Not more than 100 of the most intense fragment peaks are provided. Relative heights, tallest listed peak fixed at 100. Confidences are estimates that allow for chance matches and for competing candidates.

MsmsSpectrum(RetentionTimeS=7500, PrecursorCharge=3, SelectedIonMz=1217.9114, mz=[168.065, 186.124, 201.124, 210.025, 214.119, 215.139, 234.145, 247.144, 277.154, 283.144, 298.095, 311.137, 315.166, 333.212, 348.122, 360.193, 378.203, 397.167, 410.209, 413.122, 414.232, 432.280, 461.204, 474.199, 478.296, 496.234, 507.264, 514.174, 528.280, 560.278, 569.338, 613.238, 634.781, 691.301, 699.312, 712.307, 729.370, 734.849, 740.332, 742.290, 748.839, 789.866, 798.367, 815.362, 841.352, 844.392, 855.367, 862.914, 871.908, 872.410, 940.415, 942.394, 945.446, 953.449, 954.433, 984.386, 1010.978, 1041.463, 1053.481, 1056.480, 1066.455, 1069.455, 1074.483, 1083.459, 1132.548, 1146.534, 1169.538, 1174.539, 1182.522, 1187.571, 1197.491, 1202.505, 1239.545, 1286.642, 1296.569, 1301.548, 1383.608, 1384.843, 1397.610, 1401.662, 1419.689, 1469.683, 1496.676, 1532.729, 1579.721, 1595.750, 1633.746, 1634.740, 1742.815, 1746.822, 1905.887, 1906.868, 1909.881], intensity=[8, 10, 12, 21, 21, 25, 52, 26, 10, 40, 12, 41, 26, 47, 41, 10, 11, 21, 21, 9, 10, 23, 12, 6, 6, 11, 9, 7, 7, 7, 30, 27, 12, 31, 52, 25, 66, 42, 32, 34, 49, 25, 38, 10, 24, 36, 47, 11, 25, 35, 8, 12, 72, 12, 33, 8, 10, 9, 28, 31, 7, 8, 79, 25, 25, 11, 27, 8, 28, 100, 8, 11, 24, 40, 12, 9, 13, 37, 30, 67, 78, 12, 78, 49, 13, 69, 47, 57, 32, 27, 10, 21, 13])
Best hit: LSNVNQMEHGETGVVFYLTMDVLETDC(cam)HVVSK [0.98]
Modifications: carbamidomethylation on C27 | Calculated monoisotopic mass: 3650.7055 Da | Error: +1.9 ppm | Intensity explained: 71% | Cleavages seen: 24 of 31 | Taxon: Salmo salar | Observed mass: 3650.712 Da | Residues whose order the peaks leave open: L1-S2, Q6-H9, G10-E11, T12-G13, S31-K32
Marked peaks:
| m/z | ion |
|---|---|
| 186.124 | int NV-CO |
| 201.124 | b2 |
| 214.119 | int NV |
| 215.139 | int LT |
| 234.145 | y2 |
| 247.144 | int VF |
| 277.154 | int YL |
| 283.144 | int FY-CO |
| 298.095 | int C(cam)H |
| 311.137 | int FY |
| 315.166 | b3 |
| 333.212 | y3 |
| 348.122 | int TMD |
| 360.193 | int YLT-H2O |
| 378.203 | int YLT |
| 397.167 | int C(cam)HV |
| 410.209 | int VFY |
| 413.122 | int DC(cam)H |
| 414.232 | b4 |
| 432.280 | y4 |
| 461.204 | int LTMD |
| 496.234 | int C(cam)HVV |
| 514.174 | int TDC(cam)H |
| 528.280 | b5 |
| 569.338 | y5 |
| 699.312 | b13++ |
| 729.370 | y6 |
| 740.332 | b14-NH3++ |
| 748.839 | b14++ |
| 789.866 | b15-NH3++ |
| 798.367 | b15++ |
| 844.392 | y7 |
| 862.914 | b16-H2O++ |
| 871.908 | b16++ |
| 872.410 | b16++ iso1 |
| 945.446 | y8 |
| 953.449 | b17++ |
| 1053.481 | b9 |
| 1056.480 | y9-H2O |
| 1074.483 | y9 |
| 1174.539 | b21-H2O++ |
| 1187.571 | y10 |
| 1239.545 | b11 |
| 1286.642 | y11 |
| 1397.610 | b13 |
| 1401.662 | y12 |
| 1496.676 | b14 |
| 1532.729 | y13 |
| 1595.750 | b15 |
| 1633.746 | y14 |
| 1634.740 | y14 iso1 |
| 1742.815 | b16 |
| 1746.822 | y15 |
| 1905.887 | b17 |
| 1909.881 | y16 |

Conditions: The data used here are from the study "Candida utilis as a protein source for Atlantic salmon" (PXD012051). The origin of the sample is Salmo salar. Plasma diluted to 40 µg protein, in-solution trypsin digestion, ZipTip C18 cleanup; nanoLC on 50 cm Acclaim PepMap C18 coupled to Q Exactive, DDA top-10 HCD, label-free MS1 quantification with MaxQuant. Conditions of this sample: material: blood plasma. The peptides come from proteins digested with trypsin. Spectra from Q Exactive.